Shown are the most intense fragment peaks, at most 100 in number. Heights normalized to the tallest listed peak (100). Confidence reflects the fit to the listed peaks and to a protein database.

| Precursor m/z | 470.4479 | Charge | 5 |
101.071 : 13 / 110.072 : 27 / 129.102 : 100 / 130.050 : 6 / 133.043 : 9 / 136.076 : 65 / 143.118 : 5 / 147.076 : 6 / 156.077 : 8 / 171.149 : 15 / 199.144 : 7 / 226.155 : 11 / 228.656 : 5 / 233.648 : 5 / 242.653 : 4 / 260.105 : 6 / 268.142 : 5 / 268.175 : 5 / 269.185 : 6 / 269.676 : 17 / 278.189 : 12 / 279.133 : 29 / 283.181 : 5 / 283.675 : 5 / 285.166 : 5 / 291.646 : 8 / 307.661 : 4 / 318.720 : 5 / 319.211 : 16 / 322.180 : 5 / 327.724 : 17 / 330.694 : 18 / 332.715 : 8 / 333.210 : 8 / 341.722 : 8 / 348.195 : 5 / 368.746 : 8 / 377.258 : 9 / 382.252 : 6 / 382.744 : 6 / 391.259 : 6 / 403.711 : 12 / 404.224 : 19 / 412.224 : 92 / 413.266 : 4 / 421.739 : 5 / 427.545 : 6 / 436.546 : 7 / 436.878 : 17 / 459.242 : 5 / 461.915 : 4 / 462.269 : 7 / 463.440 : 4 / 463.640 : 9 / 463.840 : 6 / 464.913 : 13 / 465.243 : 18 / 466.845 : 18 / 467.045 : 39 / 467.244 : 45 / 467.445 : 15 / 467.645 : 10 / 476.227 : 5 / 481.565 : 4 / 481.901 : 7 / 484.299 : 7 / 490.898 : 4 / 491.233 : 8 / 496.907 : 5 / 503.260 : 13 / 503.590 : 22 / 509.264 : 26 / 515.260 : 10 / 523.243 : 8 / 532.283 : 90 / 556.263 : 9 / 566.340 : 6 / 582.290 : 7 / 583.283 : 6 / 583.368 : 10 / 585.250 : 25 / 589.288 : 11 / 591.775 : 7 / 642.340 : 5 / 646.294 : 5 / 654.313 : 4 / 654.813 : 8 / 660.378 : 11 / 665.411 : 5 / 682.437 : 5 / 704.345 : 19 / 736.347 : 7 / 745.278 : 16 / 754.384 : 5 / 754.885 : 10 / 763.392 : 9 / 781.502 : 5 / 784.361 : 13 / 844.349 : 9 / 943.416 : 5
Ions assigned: {"y6²⁺": 412.224, "y4": 532.283, "Imm-Y": 136.076, "precursor-NH3⁵⁺ M+1": 467.244, "precursor-NH3⁵⁺": 467.045, "b13³⁺": 509.264, "int. PKDED": 585.250, "y11²⁺": 704.345, "y3": 404.224, "y5²⁺": 330.694, "precursor-H2O⁵⁺": 466.845, "precursor-NH3⁵⁺ M+2": 467.445, "int. VV-CO": 171.149, "y12²⁺": 784.361, "a1": 101.071, "y6-NH3²⁺": 403.711, "y5": 660.378, "int. PK": 226.155, "y14³⁺": 589.288, "b13-NH3²⁺": 754.885, "b5": 583.368, "y4-NH3": 515.260, "precursor-NH3⁵⁺ M+3": 467.645, "Imm-C(cam)": 133.043, "y13³⁺": 556.263, "b13²⁺": 763.392, "b6²⁺": 341.722, "b6-H2O²⁺": 332.715, "b6-NH3²⁺": 333.210, "y12³⁺": 523.243, "y9²⁺": 591.775, "b8-H2O²⁺": 462.269, "b4": 484.299, "int. VV": 199.144, "b7-NH3²⁺": 382.744, "y1": 147.076, "y1-NH3": 130.050, "int. VC[Carbamidomethyl]": 260.105, "b5-NH3": 566.340, "b7-H2O²⁺": 382.252, "b7²⁺": 391.259, "b6": 682.437, "b13-H2O²⁺": 754.384, "b6-NH3": 665.411, "b5-NH3²⁺": 283.675, "b4-H2O²⁺": 233.648, "b5-H2O²⁺": 283.181, "y5-NH3²⁺": 322.180, "b2-NH3": 268.142, "b7": 781.502, "b2": 285.166, "b3": 413.266, "b4²⁺": 242.653}
Shortlist:
1. QRKAVVVC[Carbamidomethyl]PKDEDYKQRTQ, 0.99
PTMs: carbamidomethylation on C8
Mass error: -1.5 ppm
Explained intensity: 60%
Bonds covered: 13 of 18
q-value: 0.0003
Precursor neutral mass: 2347.203 Da
Order not fixed by the main ion series: Q1-R2, P9-K10, D11-D13, R17-T18

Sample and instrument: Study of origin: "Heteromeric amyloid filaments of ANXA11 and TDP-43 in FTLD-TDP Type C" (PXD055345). The sample under study is from Homo sapiens. Protease: chymotrypsin. Mass spectrometer Q Exactive Plus, fragmentation HCD.